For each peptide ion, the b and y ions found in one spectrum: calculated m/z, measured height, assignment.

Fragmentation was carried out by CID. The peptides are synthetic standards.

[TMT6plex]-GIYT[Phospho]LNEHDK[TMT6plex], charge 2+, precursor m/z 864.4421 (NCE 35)
287.1917	60	b1
376.2757	999	y1
400.2757	120	b2
491.3027	130	y2
563.3391	180	b3
583.2762	10	y7^2
619.2944	40	b8^2
628.3616	350	y3
664.8079	100	y8^2
676.8079	260	b9^2
744.3531	70	b4
757.4042	150	y4
857.4371	30	b5
871.4471	200	y5
971.4800	120	b6
984.5312	879	y6
1100.5227	260	b7
1165.5452	20	y7
1237.5815	140	b8
1352.6085	500	b9
1441.6926	10	y9

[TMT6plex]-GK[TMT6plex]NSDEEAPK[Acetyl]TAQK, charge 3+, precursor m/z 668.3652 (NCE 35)
275.1714	20	y2
287.1917	10	b1
322.7284	20	b2^2
346.2085	50	y3
357.7109	20	y6^2
379.7499	40	b3^2
423.2659	40	b4^2
447.2562	90	y4
457.7507	30	y8^2
480.7794	559	b5^2
522.2720	40	y9^2
545.3007	190	b6^2
579.7855	40	y10^2
609.8220	480	b7^2
617.3617	50	y5
623.3015	50	y11^2
644.4496	90	b2
645.3405	999	b8^2
680.3230	10	y12^2
693.8669	60	b9^2
714.4145	140	y6
758.4925	30	b3
778.9197	519	b10^2
785.4516	70	y7
829.4435	260	b11^2
845.5245	10	b4
864.9620	210	b12^2
914.4942	120	y8
928.9913	320	b13^2
960.5515	80	b5
1043.5367	150	y9
1089.5941	10	b6
1158.5637	10	y10
1218.6366	40	b7
1289.6737	130	b8

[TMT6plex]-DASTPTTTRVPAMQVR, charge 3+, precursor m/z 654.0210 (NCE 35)
274.1874	20	y2
345.1971	180	b1
400.7260	10	y7^2
402.2459	40	y3
416.2343	80	b2
478.7766	20	y8^2
503.2663	100	b3
529.3004	70	y9^2
533.2864	60	y4
579.8242	50	y10^2
580.8091	529	b9^2
604.3235	529	y5
630.3433	190	b10^2
678.8697	140	b11^2
701.3668	899	b5
714.3882	190	b12^2
729.3983	50	y13^2
772.9143	170	y14^2
779.9084	460	b13^2
800.4447	370	y7
802.4144	160	b6
808.4329	889	y15^2
843.9377	999	b14^2
893.4720	450	b15^2
903.4621	549	b7
1004.5098	30	b8

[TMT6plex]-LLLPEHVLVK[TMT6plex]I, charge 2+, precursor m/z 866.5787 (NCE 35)
343.2543	260	b1
456.3383	490	b2
466.7920	30	b6^2
469.3234	10	y6^2
489.3598	160	y2
516.3262	30	b7^2
569.4224	619	b3
572.8682	20	b8^2
582.3711	30	y8^2
588.4282	120	y3
622.4024	40	b9^2
638.9131	30	y9^2
666.4752	30	b4
695.4552	20	y10^2
701.5123	220	y4
795.5178	130	b5
800.5807	829	y5
801.0314	490	b10^2
932.5767	80	b6
937.6396	150	y6
1031.6451	110	b7
1066.6823	30	y7
1144.7291	90	b8
1163.7350	999	y8
1243.7976	110	b9
1276.8190	160	y9
1389.9031	110	y10

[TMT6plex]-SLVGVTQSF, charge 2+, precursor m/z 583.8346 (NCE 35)
253.1183	161	y2
317.2022	54	b1
381.1768	71	y3
430.2863	54	b2
482.2245	660	y4
529.3547	250	b3
638.3144	125	y6
685.4446	999	b5
737.3828	36	y7
786.4922	161	b6
914.5508	357	b7
1001.5829	36	b8

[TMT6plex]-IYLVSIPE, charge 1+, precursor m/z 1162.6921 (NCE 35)
506.3176	48	b2
619.4017	143	b3
718.4701	333	b4
805.5021	404	b5
918.5862	999	b6

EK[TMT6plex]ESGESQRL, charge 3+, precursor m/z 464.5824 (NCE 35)
244.1575	24	b2^2
252.1505	35	y4^2
288.2030	71	y2
308.6788	71	b3^2
316.6718	47	y5^2
345.1825	35	y6^2
352.1948	106	b4^2
380.7056	82	b5^2
388.6985	153	y7^2
416.2616	176	y3
445.2269	317	b6^2
453.2198	999	y8^2
487.3078	94	b2
488.7429	59	b7^2
503.2936	470	y4
552.7722	24	b8^2
616.3503	106	b3
630.8227	47	b9^2
632.3362	188	y5
689.3577	247	y6
703.3824	24	b4
776.3897	94	y7

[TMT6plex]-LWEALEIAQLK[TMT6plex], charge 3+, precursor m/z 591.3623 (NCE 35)
309.2128	27	y3^2
343.2543	13	b1
344.7314	53	y4^2
376.2757	999	y1
401.2734	40	y5^2
465.7947	13	y6^2
489.3598	280	y2
522.3367	27	y7^2
529.3336	40	b2
557.8553	40	y8^2
617.4184	200	y3
658.3762	13	b3
688.4555	67	y4
729.4133	27	b4
842.4974	13	b5
971.5400	107	b6
1084.6240	40	b7
1155.6611	27	b8

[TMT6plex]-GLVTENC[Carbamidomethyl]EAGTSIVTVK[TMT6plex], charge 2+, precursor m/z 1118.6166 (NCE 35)
376.2757	749	y1
400.2757	400	b2
475.3441	360	y2
499.3441	679	b3
576.3918	999	y3
600.3918	330	b4
617.3662	10	y10^2
675.4603	649	y4
697.3815	20	y11^2
729.4344	639	b5
754.4030	10	y12^2
788.5443	210	y5
843.4774	500	b6
869.4482	20	y14^2
875.5764	480	y6
975.5244	200	y16^2
976.6240	290	y7
1003.5080	350	b7
1033.6455	719	y8
1132.5505	719	b8
1203.5876	749	b9
1233.7252	270	y10
1260.6091	310	b10
1361.6569	370	b11
1393.7559	310	y11
1448.6888	240	b12
1507.7987	519	y12
1561.7729	310	b13
1636.8413	200	y13
1660.8413	689	b14
1737.8890	460	y14
1761.8890	210	b15
1836.9574	140	y15
1860.9574	200	b16
1950.0415	30	y16

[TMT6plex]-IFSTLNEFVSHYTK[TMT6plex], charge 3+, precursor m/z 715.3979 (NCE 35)
320.6970	10	y3^2
343.2543	90	b1
376.2757	280	y1
389.2265	210	y4^2
432.7425	170	y5^2
477.3234	809	y2
482.2767	60	y6^2
490.3227	80	b2
555.8109	240	y7^2
577.3547	150	b3
620.3322	40	y8^2
640.3867	999	y3
677.3536	60	y9^2
678.4024	190	b4
733.8957	30	y10^2
752.9035	220	b11^2
777.4457	290	y4
784.4196	20	y11^2
791.4865	220	b5
827.9355	80	y12^2
834.4352	430	b12^2
864.4777	519	y5
884.9590	140	b13^2
901.4697	230	y13^2
905.5294	100	b6
963.5461	120	y6
1034.5720	380	b7
1110.6145	20	y7
1181.6404	160	b8
1280.7089	230	b9
1367.7408	200	b10